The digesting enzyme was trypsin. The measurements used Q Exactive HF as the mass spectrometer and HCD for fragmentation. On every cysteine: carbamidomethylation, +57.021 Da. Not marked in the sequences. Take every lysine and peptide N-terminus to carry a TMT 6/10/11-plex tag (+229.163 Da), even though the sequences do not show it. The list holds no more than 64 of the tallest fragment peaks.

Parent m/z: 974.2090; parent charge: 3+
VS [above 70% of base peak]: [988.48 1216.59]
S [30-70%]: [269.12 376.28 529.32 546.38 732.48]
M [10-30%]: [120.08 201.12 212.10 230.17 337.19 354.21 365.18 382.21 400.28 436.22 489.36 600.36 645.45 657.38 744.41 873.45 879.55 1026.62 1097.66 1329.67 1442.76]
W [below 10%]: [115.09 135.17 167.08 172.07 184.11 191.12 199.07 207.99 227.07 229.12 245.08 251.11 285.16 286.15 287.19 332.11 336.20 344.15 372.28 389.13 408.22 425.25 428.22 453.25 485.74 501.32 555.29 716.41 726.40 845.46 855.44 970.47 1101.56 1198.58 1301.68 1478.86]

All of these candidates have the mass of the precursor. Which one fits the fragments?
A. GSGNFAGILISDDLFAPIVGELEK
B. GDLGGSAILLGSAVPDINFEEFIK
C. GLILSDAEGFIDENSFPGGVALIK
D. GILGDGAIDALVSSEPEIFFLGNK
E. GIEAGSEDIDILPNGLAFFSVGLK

Answer: E

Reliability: almost certain, 99%
Ions assigned:
- b10, 1216.59
- b8, 988.48
- y3, 546.38
- int. PNG, 269.12
- y1, 376.28
- y5, 732.48
- b3, 529.32
- tag ion, 230.17
- b5, 657.38
- b4, 600.36
- y6, 879.55
- int. PN, 212.10
- b6, 744.41
- y2, 489.36
- y4, 645.45
- b7, 873.45
- y7, 1026.62
- b11, 1329.67
- imm. F, 120.08
- b2, 400.28
- int. LPNG, 382.21
- int. DI-28, 201.12
- y8, 1097.66
- b12, 1442.76
- b1, 287.19
- a2, 372.28
- y12, 1478.86
- b6-18, 726.40
- int. DI, 229.12
- b9, 1101.56
- a6, 716.41
- int. DID, 344.15
- b8-18, 970.47
- int. PNGLA, 453.25
- b10-18, 1198.58
- int. SED, 332.11
- a3, 501.32
- int. ED, 245.08
- int. NGL, 285.16
- a7, 845.46
- int. PN-28, 184.11
- int. ED-18, 227.07
- int. NG, 172.07
- a11, 1301.68
- b7-18, 855.44
- int. GSED, 389.13